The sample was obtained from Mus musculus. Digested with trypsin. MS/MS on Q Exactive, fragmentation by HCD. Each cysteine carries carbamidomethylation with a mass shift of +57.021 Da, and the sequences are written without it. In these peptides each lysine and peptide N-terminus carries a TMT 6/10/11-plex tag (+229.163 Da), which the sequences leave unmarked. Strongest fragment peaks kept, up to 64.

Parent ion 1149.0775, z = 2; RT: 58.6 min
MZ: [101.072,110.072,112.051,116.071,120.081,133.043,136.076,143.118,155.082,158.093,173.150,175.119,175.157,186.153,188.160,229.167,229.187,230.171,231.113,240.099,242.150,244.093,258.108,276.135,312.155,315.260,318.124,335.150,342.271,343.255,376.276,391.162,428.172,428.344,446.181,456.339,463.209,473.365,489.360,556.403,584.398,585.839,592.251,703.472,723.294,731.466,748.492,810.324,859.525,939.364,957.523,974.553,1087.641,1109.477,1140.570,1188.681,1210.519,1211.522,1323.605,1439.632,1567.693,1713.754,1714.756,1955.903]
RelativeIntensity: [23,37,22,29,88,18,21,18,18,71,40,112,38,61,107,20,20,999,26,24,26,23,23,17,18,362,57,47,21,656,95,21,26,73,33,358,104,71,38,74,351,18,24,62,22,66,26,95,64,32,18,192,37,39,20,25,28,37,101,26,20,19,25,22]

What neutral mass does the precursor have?
2296.140 Da, i.e. (m/z − 1.00728) × 2.

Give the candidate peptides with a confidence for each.
LLQFQDLTGIESMEQCR [99%]

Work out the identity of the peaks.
{"101.072": "immonium Q", "120.081": "immonium F", "133.043": "immonium C(cam)", "158.093": "y1-NH3", "175.119": "y1", "230.171": "whole tag", "240.099": "int. EQ-H2O", "242.150": "int. LQ", "244.093": "int. QD", "258.108": "int. EQ", "276.135": "int. QF", "315.260": "a1", "318.124": "y2-NH3", "335.150": "y2", "343.255": "b1", "391.162": "int. FQD", "428.344": "a2", "446.181": "y3-NH3", "456.339": "b2", "463.209": "y3", "556.403": "a3", "584.398": "b3", "592.251": "y4", "703.472": "a4", "723.294": "y5", "731.466": "b4", "810.324": "y6", "859.525": "b5", "939.364": "y7", "957.523": "b6-NH3", "974.553": "b6", "1087.641": "b7", "1109.477": "y9", "1140.570": "p-NH3++", "1188.681": "b8", "1210.519": "y10", "1211.522": "y10 isotope", "1323.605": "y11", "1713.754": "y14", "1714.756": "y14 isotope"}